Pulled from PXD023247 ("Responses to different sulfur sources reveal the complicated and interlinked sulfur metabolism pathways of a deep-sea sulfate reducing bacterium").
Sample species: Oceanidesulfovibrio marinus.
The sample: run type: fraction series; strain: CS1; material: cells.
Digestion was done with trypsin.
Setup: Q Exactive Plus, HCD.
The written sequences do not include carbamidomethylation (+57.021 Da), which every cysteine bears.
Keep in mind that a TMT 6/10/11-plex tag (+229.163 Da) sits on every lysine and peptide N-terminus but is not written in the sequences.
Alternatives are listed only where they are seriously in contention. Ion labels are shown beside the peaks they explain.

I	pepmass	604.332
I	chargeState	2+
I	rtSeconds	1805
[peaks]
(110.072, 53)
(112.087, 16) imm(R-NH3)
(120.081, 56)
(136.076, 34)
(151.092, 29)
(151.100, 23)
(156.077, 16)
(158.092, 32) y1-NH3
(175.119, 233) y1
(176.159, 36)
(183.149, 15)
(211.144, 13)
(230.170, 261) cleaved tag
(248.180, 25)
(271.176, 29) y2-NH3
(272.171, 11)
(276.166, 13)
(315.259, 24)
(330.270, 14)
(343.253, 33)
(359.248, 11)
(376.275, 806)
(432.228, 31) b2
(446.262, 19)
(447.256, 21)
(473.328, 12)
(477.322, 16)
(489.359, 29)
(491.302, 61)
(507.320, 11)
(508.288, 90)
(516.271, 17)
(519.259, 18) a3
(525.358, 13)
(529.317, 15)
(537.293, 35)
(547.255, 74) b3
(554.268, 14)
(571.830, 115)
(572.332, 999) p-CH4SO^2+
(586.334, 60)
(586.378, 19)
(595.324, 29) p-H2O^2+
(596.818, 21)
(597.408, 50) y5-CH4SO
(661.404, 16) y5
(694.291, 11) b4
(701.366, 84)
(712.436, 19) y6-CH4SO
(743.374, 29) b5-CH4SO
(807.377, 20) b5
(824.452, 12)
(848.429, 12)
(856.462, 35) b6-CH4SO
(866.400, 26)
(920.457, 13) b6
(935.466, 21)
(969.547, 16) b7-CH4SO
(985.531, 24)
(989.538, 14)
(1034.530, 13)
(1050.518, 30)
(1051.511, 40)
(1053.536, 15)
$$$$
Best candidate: SDDM(+15.99)LIIR [90%]
Modified residues: oxidation on M4; Chemical formula: C48[13C]4H91N12[15N]O17S; Bonds covered: 6 of 7; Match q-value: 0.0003; Order not shown by the fragments: S1-D2